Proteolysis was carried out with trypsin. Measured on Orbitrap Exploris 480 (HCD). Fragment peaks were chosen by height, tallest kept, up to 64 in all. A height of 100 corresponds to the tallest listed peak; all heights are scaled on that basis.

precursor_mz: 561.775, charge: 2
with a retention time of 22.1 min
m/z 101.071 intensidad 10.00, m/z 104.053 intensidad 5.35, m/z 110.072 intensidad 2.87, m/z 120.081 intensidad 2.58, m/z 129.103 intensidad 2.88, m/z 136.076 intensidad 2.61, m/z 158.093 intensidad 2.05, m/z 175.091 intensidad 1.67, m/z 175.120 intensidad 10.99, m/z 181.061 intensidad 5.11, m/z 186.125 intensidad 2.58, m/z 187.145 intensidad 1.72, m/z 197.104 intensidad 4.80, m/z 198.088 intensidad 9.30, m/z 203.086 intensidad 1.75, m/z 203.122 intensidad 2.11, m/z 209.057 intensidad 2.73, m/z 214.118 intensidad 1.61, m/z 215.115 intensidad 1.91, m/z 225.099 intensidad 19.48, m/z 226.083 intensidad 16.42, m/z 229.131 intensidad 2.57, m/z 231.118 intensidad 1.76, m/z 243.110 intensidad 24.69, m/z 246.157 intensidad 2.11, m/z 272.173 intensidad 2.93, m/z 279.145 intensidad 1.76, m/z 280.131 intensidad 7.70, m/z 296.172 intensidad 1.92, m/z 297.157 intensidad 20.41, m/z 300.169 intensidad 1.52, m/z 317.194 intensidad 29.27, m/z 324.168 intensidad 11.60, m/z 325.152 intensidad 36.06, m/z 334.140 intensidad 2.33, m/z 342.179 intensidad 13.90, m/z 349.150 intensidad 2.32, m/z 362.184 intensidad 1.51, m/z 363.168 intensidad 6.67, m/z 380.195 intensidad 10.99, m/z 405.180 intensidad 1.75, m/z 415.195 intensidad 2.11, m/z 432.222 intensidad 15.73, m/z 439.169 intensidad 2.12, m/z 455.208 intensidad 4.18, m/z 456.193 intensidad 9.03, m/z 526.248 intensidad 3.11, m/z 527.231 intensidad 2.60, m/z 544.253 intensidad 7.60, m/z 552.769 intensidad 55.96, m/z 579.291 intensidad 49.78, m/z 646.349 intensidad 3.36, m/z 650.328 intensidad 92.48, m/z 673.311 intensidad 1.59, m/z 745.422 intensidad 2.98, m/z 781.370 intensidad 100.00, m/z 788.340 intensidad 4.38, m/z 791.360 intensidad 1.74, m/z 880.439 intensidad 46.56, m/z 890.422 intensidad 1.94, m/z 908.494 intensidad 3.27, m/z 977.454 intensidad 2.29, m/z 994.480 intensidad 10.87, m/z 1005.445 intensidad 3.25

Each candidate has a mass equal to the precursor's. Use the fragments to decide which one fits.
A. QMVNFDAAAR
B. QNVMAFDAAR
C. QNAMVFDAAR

Answer: B, QNVMAFDAAR.

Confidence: 0.99
Annotation: y1 175.120; y2 246.157; y3 317.194; y4 432.222; y5 579.291; y6 650.328; y7 781.370; y8 880.439; y9 994.480; b2 243.110; b3 342.179; b5 544.253; y1-NH3 158.093; y2-NH3 229.131; y3-NH3 300.169; y4-NH3 415.195; y9-NH3 977.454; b2-H2O 225.099; b2-NH3 226.083; b3-H2O 324.168; b3-NH3 325.152; b4-H2O 455.208; b4-NH3 456.193; b5-H2O 526.248; b5-NH3 527.231; b6-H2O 673.311; b7-H2O 788.340; a1 101.071; a2 215.115; prec-H2O²⁺ 552.769; int. MA-CO 175.091; int. NV-CO 186.125; int. MA 203.086; int. VM-CO 203.122; int. NV 214.118; int. VM 231.118; int. AFD 334.140; int. AFDA 405.180; imm(M) 104.053; imm(F) 120.081